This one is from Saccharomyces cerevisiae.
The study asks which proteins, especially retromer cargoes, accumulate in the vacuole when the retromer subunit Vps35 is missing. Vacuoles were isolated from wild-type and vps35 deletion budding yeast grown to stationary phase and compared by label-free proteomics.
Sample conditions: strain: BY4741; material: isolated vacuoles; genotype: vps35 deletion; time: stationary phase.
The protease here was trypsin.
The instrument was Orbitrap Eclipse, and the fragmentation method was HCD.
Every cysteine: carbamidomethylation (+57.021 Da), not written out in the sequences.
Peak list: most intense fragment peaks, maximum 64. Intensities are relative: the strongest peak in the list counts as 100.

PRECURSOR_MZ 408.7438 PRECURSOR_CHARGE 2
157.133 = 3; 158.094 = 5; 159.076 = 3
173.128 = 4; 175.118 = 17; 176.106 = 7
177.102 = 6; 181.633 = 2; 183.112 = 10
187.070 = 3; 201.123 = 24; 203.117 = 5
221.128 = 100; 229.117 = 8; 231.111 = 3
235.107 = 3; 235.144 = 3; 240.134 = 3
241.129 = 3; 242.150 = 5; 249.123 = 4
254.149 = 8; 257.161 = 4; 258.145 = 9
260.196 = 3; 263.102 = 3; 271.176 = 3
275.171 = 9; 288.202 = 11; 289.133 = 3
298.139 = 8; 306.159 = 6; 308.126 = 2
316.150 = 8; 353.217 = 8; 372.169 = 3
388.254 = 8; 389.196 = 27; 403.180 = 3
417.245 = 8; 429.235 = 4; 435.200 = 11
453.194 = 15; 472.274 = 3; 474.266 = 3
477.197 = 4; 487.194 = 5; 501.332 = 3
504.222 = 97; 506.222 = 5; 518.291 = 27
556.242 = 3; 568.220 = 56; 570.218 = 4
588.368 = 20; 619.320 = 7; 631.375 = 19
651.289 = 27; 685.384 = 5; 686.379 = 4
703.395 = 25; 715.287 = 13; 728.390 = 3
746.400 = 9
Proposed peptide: LDSLLQK
How sure: tentative
Runners-up: IDSLIQK - speculative
Peak assignments, taking the likeliest candidate: a2 (201.123) | b2 (229.117) | y2-H2O (257.161) | y2-NH3 (258.145) | y2 (275.171) | b3-H2O (298.139) | b3 (316.150) | y3 (388.254) | b4 (429.235) | y4 (501.332) | y5 (588.368) | y6-H2O (685.384) | y6 (703.395)